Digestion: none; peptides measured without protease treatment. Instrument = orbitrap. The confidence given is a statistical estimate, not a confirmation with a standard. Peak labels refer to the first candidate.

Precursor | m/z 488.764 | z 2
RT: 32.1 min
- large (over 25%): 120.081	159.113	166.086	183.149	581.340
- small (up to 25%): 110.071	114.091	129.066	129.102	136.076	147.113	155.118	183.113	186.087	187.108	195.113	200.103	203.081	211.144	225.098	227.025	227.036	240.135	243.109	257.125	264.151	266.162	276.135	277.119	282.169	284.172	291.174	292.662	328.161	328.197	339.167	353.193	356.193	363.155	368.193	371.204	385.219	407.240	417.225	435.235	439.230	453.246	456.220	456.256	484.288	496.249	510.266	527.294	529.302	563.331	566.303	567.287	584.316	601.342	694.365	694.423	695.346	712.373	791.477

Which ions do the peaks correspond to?
120.081 (Imm-F); 166.086 (y1); 240.135 (b2-NH3); 257.125 (internal QAG); 264.151 (b5^2); 292.662 (b6^2); 328.161 (internal QAQ); 328.197 (b3); 356.193 (internal AGQV); 439.230 (b4-NH3); 456.256 (b4); 510.266 (b5-NH3); 527.294 (b5); 566.303 (b6-H2O); 567.287 (b6-NH3); 584.316 (b6); 694.365 (b7-H2O); 695.346 (b7-NH3); 712.373 (b7)

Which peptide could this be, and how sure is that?
KQAQAGQVF
Estimated probability: 99%
Likely interfering peptide: SVPLPISHK, 2+, precursor 489.29. Ions: 147.113 (y1); 187.108 (b2); 284.172 (y2); 371.204 (y3); 484.288 (y4); 581.340 (y5); 694.423 (y6); 791.477 (y7)